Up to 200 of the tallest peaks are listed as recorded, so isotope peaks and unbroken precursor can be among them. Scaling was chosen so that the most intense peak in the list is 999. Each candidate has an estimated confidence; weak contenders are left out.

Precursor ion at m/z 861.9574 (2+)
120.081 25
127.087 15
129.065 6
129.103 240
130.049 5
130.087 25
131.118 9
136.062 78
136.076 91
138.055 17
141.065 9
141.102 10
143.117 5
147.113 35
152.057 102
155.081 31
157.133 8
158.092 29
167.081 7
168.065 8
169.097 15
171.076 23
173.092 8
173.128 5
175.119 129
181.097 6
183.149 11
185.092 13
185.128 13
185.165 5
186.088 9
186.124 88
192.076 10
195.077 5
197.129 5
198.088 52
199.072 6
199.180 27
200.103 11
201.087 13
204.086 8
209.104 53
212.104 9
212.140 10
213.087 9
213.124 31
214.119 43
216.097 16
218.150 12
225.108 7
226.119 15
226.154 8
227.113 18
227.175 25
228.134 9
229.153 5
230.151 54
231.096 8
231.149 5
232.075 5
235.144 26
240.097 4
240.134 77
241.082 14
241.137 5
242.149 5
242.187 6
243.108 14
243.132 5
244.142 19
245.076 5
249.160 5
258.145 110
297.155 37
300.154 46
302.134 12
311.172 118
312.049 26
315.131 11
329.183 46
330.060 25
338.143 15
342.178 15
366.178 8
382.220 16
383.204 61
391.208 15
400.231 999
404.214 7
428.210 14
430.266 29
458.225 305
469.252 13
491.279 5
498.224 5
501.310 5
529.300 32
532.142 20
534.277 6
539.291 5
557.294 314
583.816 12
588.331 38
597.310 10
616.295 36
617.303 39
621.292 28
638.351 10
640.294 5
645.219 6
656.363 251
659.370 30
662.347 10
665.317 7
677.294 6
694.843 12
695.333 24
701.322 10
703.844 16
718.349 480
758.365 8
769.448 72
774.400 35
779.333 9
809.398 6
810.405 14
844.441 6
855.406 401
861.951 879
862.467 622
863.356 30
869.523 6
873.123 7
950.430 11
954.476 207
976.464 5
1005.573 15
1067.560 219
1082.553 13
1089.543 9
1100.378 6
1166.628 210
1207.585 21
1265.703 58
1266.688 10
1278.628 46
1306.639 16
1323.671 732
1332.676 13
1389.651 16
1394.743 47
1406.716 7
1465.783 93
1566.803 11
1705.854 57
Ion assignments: 718.349 -> y8, 855.406 -> y9, 557.294 -> b5, 458.225 -> b4, 656.363 -> b6, 129.103 -> a1, 1067.560 -> y11, 1166.628 -> y12, 954.476 -> y10, 175.119 -> y1, 311.172 -> b3-H2O, 258.145 -> b2, 1465.783 -> y15, 240.134 -> b2-H2O, 769.448 -> b7, 1265.703 -> y13, 230.151 -> a2, 1394.743 -> y14, 329.183 -> b3, 300.154 -> AEV internal, 529.300 -> a5, 155.081 -> PG internal, 158.092 -> y1-NH3, 621.292 -> y7, 244.142 -> y2-H2O, 1005.573 -> b9, 391.208 -> VHPG internal, 127.087 -> PG-CO internal, 428.210 -> y9++, 201.087 -> AE internal, 302.134 -> TAE internal, 583.816 -> y12++, 701.322 -> y8-NH3, 638.351 -> b6-H2O, 212.104 -> PGG internal, 173.092 -> TA internal, 241.137 -> b2-H2O isotope
Candidates, best first:
* [+57.0215]-VTAEVVLVHPGGGSTSR [75%]
Neutral mass: 1721.900 Da

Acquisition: The sample was taken from Mus musculus. Recorded for this sample: strain: NOD; material: pancreatic islets. Digested with trypsin. The mass spectrometer used for acquisition was timsTOF. Where isotope peaks gave a fragment's charge, it was converted to its singly charged m/z.